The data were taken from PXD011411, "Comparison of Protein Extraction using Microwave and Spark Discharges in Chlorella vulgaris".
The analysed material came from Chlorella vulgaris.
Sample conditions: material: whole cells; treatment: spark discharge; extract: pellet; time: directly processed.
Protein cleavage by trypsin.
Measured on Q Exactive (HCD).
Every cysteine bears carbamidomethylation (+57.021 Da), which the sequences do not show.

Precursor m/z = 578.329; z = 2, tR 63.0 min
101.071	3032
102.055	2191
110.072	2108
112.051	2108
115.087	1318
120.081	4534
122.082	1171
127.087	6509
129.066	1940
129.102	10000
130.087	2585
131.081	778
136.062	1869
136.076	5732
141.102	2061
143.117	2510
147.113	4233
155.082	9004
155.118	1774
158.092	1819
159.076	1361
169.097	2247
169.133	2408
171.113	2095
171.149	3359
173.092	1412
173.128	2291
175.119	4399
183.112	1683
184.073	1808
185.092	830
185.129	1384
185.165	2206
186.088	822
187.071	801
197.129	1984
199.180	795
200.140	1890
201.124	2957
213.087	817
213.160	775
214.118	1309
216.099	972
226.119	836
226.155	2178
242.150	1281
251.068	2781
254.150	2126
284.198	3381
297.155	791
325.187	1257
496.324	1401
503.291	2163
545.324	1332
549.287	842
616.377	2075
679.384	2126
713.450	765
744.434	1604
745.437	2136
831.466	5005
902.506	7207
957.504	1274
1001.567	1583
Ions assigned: b2 at 155.082; y9 at 902.506; a2 at 127.087; y8 at 831.466; y1 at 175.119; imm(Q) at 101.071; a3 at 226.155; y5 at 503.291; b3 at 254.150; y6 at 616.377; y1-NH3 at 158.092; y7 at 744.434; y10 at 1001.567; int. LAG at 242.150; b4 at 325.187
Proposed peptide: GPVASQLAGLSR
Confidence in the match: firm
Theoretical neutral mass: 1154.6408 Da; Matched intensity: 34%; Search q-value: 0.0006; Protein match: acetyl-CoA C-acyltransferase (D9Q98_002206, A0A9D4TVT6); Taxon: Chlorella vulgaris; Measured neutral mass: 1154.643 Da; Order not fixed by the main ion series: G1-P2, A8-S11